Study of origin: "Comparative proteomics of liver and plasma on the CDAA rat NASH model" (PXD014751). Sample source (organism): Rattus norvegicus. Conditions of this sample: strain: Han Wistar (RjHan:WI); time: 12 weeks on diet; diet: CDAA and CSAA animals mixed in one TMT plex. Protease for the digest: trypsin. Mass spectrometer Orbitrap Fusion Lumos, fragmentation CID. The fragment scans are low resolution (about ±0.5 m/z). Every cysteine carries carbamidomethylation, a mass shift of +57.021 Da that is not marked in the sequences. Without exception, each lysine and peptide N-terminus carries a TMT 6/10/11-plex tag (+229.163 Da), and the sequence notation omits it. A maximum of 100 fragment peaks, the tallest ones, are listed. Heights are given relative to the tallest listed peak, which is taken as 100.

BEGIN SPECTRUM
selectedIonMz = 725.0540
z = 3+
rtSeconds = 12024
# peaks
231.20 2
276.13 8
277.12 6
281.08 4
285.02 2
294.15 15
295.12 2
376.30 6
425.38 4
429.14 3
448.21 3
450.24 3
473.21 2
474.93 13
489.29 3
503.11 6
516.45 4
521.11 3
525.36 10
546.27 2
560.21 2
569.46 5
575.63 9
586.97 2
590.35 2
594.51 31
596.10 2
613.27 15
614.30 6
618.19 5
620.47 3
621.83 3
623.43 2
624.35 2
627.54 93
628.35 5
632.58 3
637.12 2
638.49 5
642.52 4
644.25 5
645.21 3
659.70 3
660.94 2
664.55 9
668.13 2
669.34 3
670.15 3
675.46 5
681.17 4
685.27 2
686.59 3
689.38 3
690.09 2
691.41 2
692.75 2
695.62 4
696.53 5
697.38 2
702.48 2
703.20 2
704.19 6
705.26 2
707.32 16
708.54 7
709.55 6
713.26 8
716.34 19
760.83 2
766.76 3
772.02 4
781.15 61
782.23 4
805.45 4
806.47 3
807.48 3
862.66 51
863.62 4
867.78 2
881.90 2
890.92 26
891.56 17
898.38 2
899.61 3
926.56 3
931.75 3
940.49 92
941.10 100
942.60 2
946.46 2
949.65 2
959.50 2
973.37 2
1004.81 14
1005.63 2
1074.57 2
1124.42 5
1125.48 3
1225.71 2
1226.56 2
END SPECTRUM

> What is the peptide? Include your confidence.
QGAHIIVTPEDGIYGVQF
Posterior probability: 99%

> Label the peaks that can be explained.
294.15 y2; 450.24 y4; 613.27 y5; 898.38 y8; 1124.42 y10; 1225.71 y11; 623.43 b4; 474.93 b7^2+; 525.36 b8^2+; 781.15 b13^2+; 862.66 b14^2+; 890.92 b15^2+; 940.49 b16^2+; 1004.81 b17^2+; 276.13 y2-H2O; 614.30 y5 iso1; 1125.48 y10 iso1